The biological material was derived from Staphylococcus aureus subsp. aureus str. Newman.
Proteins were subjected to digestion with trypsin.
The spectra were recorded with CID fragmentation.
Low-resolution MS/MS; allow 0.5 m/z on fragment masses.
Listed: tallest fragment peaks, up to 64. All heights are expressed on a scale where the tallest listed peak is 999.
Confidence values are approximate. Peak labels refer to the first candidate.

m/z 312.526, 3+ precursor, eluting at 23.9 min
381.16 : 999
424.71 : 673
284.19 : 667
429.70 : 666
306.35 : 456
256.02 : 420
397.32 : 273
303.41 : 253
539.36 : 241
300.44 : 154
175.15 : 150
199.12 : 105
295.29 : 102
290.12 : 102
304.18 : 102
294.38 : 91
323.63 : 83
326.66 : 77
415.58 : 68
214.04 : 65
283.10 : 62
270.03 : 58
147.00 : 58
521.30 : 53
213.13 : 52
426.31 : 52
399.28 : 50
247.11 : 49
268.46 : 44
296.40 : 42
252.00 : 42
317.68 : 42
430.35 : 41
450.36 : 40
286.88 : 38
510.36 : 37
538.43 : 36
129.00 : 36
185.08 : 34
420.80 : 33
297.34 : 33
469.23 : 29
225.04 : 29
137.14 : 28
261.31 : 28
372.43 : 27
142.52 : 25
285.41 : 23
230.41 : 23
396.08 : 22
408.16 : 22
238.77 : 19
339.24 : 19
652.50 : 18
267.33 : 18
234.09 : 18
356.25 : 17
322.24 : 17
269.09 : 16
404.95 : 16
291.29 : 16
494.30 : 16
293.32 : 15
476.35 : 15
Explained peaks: 175.15 is b2 | 185.08 is y1 | 199.12 is y3^2+ | 256.02 is y4^2+ | 284.19 is y2 | 290.12 is b3 | 323.63 is y5^2+ | 381.16 is y6^2+ | 397.32 is y3 | 424.71 is y7^2+ | 426.31 is b4 | 510.36 is y4 | 521.30 is b5-18 | 539.36 is b5
Rank 1: SSDK[Label:13C(6)15N(2)]LIVR[Label:13C(6)15N(4)] [very strong]
Modifications: a heavy SILAC label on K4 and a heavy SILAC label on R8; Formula: C27[13C]12H72N6[15N]6O13; Theoretical neutral mass: 934.5566 Da; Share of listed intensity explained: 54%; From protein: Large ribosomal subunit protein uL2 (rplB, A6QJ89); Organism: Staphylococcus aureus; Measured neutral mass: 934.556 Da; Order taken from the database: none